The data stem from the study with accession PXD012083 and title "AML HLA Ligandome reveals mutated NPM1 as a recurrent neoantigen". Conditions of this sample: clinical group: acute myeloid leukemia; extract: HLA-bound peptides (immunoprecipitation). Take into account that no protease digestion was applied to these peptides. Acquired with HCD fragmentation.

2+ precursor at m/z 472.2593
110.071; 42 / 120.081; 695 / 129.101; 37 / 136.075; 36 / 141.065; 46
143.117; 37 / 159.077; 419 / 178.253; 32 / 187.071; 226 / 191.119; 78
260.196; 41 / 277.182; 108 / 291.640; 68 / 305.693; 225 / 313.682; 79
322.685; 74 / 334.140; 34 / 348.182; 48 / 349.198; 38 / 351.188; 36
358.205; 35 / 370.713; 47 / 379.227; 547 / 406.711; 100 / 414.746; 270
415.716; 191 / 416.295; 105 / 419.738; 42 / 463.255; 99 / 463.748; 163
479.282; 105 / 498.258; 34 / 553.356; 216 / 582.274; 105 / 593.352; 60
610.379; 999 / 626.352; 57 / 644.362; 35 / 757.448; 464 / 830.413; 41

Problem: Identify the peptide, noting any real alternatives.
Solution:
1) DAFGHRKL (0.99)

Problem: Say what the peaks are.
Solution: y2 at 260.196, y3 at 416.295, y4 at 553.356, y4^2+ at 277.182, y5 at 610.379, y5^2+ at 305.693, y6 at 757.448, y6^2+ at 379.227, y7^2+ at 414.746, b2 at 187.071, b3 at 334.140, b7^2+ at 406.711, y5-NH3 at 593.352, y6-NH3^2+ at 370.713, a2 at 159.077, prec-H2O^2+ at 463.255, prec-NH3^2+ at 463.748, int(GHR) at 351.188, int(GHRK) at 479.282, int(FGHR) at 498.258, H immonium at 110.071, F immonium at 120.081

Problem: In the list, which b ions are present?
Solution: b2, b3 and b7.

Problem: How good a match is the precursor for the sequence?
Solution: Computed m/z 472.2591, giving +0.5 ppm error.

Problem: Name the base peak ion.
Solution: m/z: 610.379 | Ion: y5 | Description: the last 5 residues (GHRKL), charge 1+

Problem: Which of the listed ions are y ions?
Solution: y2, y3, y4, y5, y6 and y7.